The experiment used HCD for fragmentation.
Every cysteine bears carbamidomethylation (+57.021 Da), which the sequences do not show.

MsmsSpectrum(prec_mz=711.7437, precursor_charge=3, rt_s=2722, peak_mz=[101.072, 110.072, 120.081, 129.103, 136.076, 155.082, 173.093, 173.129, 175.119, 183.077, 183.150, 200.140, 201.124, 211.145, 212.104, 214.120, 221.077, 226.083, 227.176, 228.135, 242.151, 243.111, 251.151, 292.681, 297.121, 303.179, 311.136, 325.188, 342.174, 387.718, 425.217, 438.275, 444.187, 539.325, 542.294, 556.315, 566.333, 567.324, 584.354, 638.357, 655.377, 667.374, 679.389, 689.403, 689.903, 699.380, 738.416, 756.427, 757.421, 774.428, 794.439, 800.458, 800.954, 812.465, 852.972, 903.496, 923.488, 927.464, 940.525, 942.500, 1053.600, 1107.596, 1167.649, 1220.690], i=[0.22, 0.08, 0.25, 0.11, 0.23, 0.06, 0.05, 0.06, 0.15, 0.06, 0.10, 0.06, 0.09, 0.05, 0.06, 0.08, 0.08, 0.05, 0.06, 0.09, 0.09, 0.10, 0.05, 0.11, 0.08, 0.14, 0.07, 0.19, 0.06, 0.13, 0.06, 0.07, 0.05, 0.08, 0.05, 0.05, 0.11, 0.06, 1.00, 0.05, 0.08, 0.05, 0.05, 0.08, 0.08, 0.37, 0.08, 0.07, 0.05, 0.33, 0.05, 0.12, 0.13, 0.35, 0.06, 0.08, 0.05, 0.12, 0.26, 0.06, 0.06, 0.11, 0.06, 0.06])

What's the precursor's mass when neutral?
2132.209 Da = 3 × (m/z − 1.00728).

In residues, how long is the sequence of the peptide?
The peptide is 19 residues long.

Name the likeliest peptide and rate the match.
VNQSLLTPLNLQIDPAIQR (0.99)

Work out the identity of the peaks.
  175.12 y1
  303.18 y2
  584.35 y5
  292.68 y5(2+)
  699.38 y6
  812.47 y7
  940.53 y8
  1053.60 y9
  1167.65 y10
  689.40 y12(2+)
  214.12 b2
  342.17 b3
  542.29 b5
  655.38 b6
  756.43 b7
  567.32 y5-NH3
  923.49 y8-NH3
  638.36 b6-NH3
  738.42 b7-H2O
  173.13 int SL-CO
  183.15 int PL-CO
  200.14 int LN-CO
  201.12 int SL
  211.15 int PL
  227.18 int LL
  228.14 int LN
  242.15 int LQ
  243.11 int NQ
  325.19 int PLN
  438.28 int PLNL
  566.33 int PLNLQ
  101.07 Imm-Q
  689.90 y12(2+)+i

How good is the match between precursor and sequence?
With a calculated m/z of 711.7391, the error comes to +6.5 ppm.

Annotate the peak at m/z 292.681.
mz=292.681; ion=y5(2+); description=the last 5 residues (PAIQR), charge 2+